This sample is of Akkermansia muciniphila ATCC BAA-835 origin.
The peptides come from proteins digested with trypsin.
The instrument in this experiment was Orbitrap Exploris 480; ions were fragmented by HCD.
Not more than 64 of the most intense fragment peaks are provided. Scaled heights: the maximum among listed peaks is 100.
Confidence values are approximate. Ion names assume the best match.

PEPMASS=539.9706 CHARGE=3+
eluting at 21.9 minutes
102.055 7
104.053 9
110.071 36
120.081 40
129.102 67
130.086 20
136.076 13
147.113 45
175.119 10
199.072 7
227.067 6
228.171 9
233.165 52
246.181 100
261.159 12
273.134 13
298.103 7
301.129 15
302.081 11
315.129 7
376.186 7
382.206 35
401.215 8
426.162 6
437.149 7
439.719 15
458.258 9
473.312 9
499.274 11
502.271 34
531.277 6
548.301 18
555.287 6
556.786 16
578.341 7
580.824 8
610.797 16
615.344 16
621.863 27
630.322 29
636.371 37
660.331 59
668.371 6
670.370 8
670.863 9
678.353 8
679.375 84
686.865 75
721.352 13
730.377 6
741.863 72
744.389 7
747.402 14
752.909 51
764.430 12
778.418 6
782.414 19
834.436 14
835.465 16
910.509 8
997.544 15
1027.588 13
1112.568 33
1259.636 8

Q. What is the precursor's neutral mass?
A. From (m/z − 1.00728) × 3 we get 1616.890 Da.

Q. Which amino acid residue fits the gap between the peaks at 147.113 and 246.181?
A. The observed gap, 99.068, agrees with the residue mass of valine (V), 99.068.

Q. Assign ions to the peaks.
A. {"y1 +K": 147.113, "y2 +V": 246.181, "y4 +PD": 458.258, "y9": 1027.588, "y10++ +K": 578.341, "y11++ +S": 621.863, "y12++ +D": 679.375, "y13++ +F": 752.909, "y13+++": 502.271, "b2 +LF": 261.159, "b3 +D": 376.186, "b10++": 580.824, "b12++ +PD": 686.865, "y1-H2O": 129.102, "y1-NH3": 130.086, "y2-H2O": 228.171, "y12-H2O++": 670.370, "y12-NH3++": 670.863, "y13-NH3++": 744.389, "b12-NH3++": 678.353, "a2": 233.165, "immonium F": 120.081}

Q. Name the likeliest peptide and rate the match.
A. LFDSKNLSRVPDVK
Estimated probability: 0.99
Other contenders: none in contention